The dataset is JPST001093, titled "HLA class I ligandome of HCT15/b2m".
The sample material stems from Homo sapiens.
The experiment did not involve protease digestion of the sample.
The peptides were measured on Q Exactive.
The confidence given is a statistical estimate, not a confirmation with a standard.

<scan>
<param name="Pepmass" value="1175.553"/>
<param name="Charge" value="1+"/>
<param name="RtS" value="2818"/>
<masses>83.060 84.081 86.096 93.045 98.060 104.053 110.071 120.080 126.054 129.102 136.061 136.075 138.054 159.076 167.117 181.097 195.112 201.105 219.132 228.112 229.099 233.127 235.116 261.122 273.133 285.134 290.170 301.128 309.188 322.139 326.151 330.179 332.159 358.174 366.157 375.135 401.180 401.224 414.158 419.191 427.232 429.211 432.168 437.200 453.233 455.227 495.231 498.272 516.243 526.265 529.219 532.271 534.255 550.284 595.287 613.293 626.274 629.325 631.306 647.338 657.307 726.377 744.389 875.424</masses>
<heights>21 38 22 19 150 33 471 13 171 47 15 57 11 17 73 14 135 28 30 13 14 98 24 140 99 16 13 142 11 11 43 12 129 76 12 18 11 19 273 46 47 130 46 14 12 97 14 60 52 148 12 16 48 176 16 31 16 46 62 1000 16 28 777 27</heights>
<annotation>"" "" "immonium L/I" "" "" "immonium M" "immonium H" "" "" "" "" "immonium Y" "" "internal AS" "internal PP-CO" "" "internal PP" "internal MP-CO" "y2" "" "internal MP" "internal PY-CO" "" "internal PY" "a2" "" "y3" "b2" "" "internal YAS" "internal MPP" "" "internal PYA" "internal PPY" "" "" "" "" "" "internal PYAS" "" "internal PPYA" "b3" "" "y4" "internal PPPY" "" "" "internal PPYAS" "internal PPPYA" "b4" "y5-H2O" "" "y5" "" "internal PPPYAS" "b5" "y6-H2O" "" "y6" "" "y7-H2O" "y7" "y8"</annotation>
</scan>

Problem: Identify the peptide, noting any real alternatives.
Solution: HYMPPPYASL [99%]